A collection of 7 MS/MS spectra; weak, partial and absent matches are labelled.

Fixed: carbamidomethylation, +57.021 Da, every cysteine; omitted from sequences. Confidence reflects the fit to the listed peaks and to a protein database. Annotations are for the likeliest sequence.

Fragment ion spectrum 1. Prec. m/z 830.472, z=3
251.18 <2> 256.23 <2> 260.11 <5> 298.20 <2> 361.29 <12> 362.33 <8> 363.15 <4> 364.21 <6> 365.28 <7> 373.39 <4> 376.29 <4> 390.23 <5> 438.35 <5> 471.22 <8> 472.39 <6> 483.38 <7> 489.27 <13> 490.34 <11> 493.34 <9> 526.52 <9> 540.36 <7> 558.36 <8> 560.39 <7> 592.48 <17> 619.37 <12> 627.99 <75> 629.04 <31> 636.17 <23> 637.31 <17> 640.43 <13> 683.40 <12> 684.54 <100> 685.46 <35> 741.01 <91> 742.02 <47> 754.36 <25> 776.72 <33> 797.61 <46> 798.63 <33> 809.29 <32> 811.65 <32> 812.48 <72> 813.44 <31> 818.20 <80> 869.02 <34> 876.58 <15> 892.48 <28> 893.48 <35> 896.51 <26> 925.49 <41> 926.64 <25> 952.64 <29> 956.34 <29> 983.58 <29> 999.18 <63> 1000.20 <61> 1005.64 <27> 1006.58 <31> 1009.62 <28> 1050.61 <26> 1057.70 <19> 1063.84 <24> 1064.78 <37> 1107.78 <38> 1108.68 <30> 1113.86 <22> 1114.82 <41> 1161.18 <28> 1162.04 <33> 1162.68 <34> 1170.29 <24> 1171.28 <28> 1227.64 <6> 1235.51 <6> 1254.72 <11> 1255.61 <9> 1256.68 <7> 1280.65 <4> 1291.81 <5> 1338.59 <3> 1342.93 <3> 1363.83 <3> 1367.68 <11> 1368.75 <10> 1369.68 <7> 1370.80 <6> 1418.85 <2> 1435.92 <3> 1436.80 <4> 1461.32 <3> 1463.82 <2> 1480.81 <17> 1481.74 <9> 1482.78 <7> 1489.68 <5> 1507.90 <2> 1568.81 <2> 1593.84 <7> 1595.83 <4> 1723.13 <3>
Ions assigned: y3+ 365.28 | y4+ 493.34 | y5+ 640.43 | y7+ 896.51 | y8+ 1009.62 | b3+ 256.23 | b6+ 558.36 | b11++ 592.48 | b12+ 1254.72 | b12++ 627.99 | b13+ 1367.68 | b13++ 684.54 | b14+ 1480.81 | b14++ 741.01 | b15+ 1593.84 | b15++ 797.61 | b17++ 925.49 | b18++ 999.18 | b20++ 1113.86 | b21++ 1170.29 | b6-H2O+ 540.36 | b14-NH3+ 1463.82 | b21-H2O++ 1161.18 | b12+ 13C 1255.61 | b13+ 13C 1368.75 | b14+ 13C 1481.74
Possible sequences:
- AALSSQQQQQLALLLQQFQTLK[Label:2H(4)] (90%)
Modifications: a SILAC label on K22
Calculated mass: 2488.3951 Da
Matched intensity: 33%
Protein match: GRB10-interacting GYF protein 2 (GIGYF2, Q6Y7W6)
Position in protein: 646-667

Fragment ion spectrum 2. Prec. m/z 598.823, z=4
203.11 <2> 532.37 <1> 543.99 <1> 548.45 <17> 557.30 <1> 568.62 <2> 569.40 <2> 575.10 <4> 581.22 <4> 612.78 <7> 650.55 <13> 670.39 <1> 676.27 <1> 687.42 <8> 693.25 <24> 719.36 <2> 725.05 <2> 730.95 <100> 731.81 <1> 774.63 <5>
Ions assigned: nothing assigned
Possible sequences: unknown

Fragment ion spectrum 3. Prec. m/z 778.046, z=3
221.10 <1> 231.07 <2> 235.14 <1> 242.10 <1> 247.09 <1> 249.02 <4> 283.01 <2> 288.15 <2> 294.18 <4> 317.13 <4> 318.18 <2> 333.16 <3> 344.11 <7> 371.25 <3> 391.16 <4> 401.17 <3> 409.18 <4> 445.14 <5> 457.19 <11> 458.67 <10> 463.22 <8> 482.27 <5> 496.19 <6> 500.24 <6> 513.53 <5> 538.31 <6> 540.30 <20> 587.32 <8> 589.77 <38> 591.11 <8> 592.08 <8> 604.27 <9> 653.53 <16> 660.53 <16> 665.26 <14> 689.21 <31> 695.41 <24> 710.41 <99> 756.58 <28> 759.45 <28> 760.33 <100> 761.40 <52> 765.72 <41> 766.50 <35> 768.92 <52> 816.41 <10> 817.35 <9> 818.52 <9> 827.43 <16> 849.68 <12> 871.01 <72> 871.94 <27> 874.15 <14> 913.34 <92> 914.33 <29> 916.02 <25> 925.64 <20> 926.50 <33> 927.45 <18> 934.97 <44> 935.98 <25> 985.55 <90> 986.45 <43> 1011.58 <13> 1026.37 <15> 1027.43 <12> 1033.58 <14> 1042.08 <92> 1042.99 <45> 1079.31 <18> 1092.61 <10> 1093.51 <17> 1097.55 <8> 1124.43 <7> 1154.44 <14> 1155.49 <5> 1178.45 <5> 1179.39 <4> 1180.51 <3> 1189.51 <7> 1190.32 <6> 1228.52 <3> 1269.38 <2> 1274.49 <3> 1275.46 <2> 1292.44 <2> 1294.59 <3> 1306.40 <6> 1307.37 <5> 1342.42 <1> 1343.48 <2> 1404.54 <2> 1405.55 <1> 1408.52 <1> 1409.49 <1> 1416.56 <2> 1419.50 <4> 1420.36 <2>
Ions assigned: y2+ 294.18 | y4+ 538.31 | y6+ 816.41 | y7+ 913.34 | y7++ 457.19 | y8+ 1026.37 | y9+ 1154.44 | b7++ 458.67 | b8+ 1079.31 | b8++ 540.30 | b9+ 1178.45 | b9++ 589.77 | b10+ 1306.40 | b11+ 1419.50 | b11++ 710.41 | y3-H2O+ 391.16 | y7+ 13C 914.33 | y8+ 13C 1027.43 | y9+ 13C 1155.49 | b9+ 13C 1179.39 | b10+ 13C 1307.37 | b11+ 13C 1420.36
Possible sequences:
- HNYECLVYVQLPFMEDLR[Label:13C(6)] (98%)
Modifications: a heavy SILAC label on R18
Calculated mass: 2331.1123 Da
Matched intensity: 25%
Protein match: X-ray repair cross-complementing protein 5 (XRCC5, P13010)
Position in protein: 414-431

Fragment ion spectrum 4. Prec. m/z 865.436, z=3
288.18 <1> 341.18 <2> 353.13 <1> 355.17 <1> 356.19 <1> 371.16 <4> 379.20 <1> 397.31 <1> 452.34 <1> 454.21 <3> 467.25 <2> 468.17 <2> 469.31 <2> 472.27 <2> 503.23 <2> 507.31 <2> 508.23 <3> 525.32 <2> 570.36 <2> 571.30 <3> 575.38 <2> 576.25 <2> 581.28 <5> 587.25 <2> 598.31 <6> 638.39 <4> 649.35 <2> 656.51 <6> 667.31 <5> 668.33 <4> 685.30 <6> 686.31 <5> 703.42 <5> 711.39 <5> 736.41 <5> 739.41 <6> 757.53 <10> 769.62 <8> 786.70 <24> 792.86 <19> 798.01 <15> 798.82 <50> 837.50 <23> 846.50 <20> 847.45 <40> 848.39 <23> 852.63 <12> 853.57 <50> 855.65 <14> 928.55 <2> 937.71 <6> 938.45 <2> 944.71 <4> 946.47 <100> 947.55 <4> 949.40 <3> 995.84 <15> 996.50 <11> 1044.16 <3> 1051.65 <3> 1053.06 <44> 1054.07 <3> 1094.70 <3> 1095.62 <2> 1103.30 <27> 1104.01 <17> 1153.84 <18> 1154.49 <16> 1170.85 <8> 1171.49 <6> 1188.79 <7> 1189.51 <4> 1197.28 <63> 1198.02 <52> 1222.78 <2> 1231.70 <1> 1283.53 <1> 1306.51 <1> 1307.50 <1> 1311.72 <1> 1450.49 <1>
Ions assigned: y6+ 739.41 | y7+ 852.63 | y10++ 575.38 | y11+ 1311.72 | y11++ 656.51 | y13++ 757.53 | y14++ 837.50 | y16++ 946.47 | y17++ 995.84 | y18++ 1053.06 | y19++ 1103.30 | y21++ 1197.28 | y21+++ 798.82 | b7+ 703.42 | b12+ 1283.53 | b17++ 928.55 | y21-H2O+++ 792.86 | b4-H2O+ 371.16 | b6-NH3+ 587.25 | b7-H2O+ 685.30 | y20++ or b21++ 1153.84
Possible sequences:
- SLSTTNVFACSDR[Label:13C(6)]PTVIYSSNHK[Label:2H(4)] (99%)
Modifications: a heavy SILAC label on R13 and a SILAC label on K23
Calculated mass: 2593.2840 Da
Matched intensity: 49%
Protein match: DNA damage-binding protein 1 (DDB1, Q16531)
Position in protein: 643-665

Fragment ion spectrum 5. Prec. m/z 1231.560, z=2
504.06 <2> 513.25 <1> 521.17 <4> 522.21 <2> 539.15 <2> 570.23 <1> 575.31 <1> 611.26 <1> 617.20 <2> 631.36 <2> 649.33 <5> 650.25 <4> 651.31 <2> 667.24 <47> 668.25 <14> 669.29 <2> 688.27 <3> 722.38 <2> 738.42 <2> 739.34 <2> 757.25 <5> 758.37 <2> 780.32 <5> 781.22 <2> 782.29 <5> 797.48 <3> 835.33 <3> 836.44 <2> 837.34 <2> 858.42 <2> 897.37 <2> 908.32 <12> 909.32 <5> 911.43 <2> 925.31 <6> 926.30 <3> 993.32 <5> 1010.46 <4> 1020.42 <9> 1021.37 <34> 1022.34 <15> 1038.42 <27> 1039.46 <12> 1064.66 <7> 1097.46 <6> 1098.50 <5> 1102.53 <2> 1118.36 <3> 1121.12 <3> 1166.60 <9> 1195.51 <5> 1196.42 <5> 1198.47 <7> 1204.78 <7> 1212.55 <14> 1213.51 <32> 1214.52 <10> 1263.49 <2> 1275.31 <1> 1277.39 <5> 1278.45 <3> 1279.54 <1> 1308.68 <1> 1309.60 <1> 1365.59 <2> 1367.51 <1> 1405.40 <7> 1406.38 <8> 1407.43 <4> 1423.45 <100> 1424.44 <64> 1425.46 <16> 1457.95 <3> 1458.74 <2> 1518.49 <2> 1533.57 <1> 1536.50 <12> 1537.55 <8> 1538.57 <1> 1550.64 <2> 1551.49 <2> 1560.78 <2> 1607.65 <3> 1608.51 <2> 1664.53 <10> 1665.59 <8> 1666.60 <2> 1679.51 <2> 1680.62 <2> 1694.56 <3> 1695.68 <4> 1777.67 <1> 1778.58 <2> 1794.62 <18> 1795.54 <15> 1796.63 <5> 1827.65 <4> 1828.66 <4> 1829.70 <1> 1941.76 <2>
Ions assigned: y6+ 667.24 | y7+ 782.29 | y8+ 911.43 | y9+ 1097.46 | y10+ 1198.47 | y12+ 1423.45 | y13+ 1536.50 | y14+ 1607.65 | y15+ 1664.53 | y16+ 1827.65 | b8+ 925.31 | b9+ 1038.42 | b11+ 1263.49 | b13+ 1550.64 | b15+ 1794.62 | y12-H2O+ 1405.40 | y12-NH3+ 1406.38 | b6-NH3+ 780.32 | b8-NH3+ 908.32 | b9-H2O+ 1020.42 | b9-NH3+ 1021.37 | b10-NH3+ 1118.36 | a8+ 897.37 | a9+ 1010.46 | y6+ 13C 668.25 | b6-NH3+ 13C 781.22 | b8-NH3+ 13C 909.32 | b8+ 13C 926.30 | b9-NH3+ 13C 1022.34 | b9+ 13C 1039.46 | y9+ 13C 1098.50 | y12-NH3+ 13C 1407.43 | y12+ 13C 1424.44 | y13+ 13C 1537.55 | b13+ 13C 1551.49 | y14+ 13C 1608.51 | y15+ 13C 1665.59 | b15+ 13C 1795.54 | y16+ 13C 1828.66
Possible sequences:
- GYIWNYGAIPQTWEDPGHNDK selected as M+1 (20%)
- GYIWN[Deamidated]YGAIPQTWEDPGHNDK (10%)

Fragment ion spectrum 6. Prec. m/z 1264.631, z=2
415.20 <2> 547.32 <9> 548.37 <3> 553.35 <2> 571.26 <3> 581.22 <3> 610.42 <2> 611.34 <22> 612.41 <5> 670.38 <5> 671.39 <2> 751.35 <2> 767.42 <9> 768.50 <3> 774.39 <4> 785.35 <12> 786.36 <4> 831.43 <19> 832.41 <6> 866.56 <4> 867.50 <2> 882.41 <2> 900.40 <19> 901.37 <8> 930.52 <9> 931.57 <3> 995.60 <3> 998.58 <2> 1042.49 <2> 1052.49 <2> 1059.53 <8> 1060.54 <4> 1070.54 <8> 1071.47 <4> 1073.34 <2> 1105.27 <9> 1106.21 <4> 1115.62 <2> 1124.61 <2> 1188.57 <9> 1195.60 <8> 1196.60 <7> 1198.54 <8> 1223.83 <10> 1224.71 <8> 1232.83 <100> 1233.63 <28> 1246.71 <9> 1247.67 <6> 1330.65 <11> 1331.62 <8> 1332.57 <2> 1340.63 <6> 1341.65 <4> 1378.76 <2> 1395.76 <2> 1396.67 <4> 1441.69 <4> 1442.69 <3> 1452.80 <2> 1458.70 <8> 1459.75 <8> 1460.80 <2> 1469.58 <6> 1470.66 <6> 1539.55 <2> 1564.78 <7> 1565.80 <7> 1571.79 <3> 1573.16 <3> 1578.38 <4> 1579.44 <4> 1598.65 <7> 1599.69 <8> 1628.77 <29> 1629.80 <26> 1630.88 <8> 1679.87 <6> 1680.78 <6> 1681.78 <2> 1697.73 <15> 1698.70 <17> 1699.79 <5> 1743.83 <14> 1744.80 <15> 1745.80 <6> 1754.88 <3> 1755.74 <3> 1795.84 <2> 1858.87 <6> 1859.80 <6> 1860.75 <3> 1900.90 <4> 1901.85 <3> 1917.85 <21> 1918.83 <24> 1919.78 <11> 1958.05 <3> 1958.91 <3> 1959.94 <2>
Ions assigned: y3+ 415.20 | y5+ 611.34 | y6+ 774.39 | y7+ 831.43 | y8+ 930.52 | y9+ 1059.53 | y10+ 1188.57 | y12+ 1330.65 | y13+ 1458.70 | y14+ 1571.79 | y15+ 1628.77 | y16+ 1743.83 | y17+ 1858.87 | y18+ 1958.05 | y20++ 1105.27 | b5+ 571.26 | b6+ 670.38 | b7+ 785.35 | b8+ 900.40 | b10+ 1070.54 | b11+ 1198.54 | b13+ 1340.63 | b14+ 1469.58 | b15+ 1598.65 | b16+ 1697.73 | b17+ 1754.88 | b18+ 1917.85 | b5-H2O+ 553.35 | b7-H2O+ 767.42 | b8-H2O+ 882.41 | b10-H2O+ 1052.49 | b16-H2O+ 1679.87 | b18-NH3+ 1900.90 | y5+ 13C 612.41 | b6+ 13C 671.39 | b7-H2O+ 13C 768.50 | y7+ 13C 832.41 | b8+ 13C 901.37 | y8+ 13C 931.57 | y9+ 13C 1060.54 | b10+ 13C 1071.47 | y12+ 13C 1331.62 | b13+ 13C 1341.65 | y13+ 13C 1459.75 | b14+ 13C 1470.66 | b15+ 13C 1599.69 | y15+ 13C 1629.80 | b16+ 13C 1698.70 | y16+ 13C 1744.80 | b17+ 13C 1755.74 | y17+ 13C 1859.80 | b18-NH3+ 13C 1901.85 | b18+ 13C 1918.83 | y18+ 13C 1958.91
Possible sequences:
- GYVK[Label:13C(6)15N(2)]DVDDGLQAAEEVGYPVM[Oxidation]IK[Label:13C(6)15N(2)] (99%)
Modifications: a heavy SILAC label on K4, oxidation on M21 and a heavy SILAC label on K23
Calculated mass: 2527.2487 Da
Matched intensity: 59%
Protein match: Acetyl-CoA carboxylase 1 (ACACA, Q13085)
Position in protein: 289-311

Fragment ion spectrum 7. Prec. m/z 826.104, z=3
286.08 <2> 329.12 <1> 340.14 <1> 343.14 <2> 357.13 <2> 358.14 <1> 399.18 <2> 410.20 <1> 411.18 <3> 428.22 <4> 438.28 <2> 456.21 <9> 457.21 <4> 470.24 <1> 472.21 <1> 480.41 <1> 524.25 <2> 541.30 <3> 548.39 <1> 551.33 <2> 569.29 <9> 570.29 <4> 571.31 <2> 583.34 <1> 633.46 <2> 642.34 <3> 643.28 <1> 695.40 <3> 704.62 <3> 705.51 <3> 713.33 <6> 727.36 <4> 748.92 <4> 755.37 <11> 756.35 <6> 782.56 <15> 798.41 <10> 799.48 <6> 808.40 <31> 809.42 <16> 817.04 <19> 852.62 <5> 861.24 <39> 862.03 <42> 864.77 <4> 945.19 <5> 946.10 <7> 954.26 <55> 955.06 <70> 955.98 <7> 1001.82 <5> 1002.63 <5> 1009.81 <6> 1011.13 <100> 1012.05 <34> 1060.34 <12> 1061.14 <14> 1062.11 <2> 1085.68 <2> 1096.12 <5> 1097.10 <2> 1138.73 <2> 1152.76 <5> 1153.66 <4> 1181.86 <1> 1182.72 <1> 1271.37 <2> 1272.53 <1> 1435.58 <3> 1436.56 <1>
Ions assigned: y10++ 633.46 | y13++ 782.56 | y15++ 861.24 | y16++ 954.26 | y17++ 1011.13 | y18++ 1060.34 | y19++ 1096.12 | b4+ 357.13 | b5+ 456.21 | b6+ 569.29 | b7+ 755.37 | a5+ 428.22 | a7+ 727.36 | b5+ 13C 457.21 | b6+ 13C 570.29 | b7+ 13C 756.35
Possible sequences:
- LGDAVIWGTGQLFQAQQDLLHR[Label:13C(6)15N(4)] (90%)
Modifications: a heavy SILAC label on R22
Calculated mass: 2475.2898 Da
Matched intensity: 43%
Protein match: Nuclear pore complex protein Nup160 (NUP160, Q12769)
Position in protein: 744-765

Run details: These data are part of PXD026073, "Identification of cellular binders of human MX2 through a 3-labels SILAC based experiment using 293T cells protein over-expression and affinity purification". The biological source of the sample is Homo sapiens. Protease used: trypsin. Measured on LTQ Orbitrap Velos. Fragment masses are of low resolution, good to about 0.5 m/z.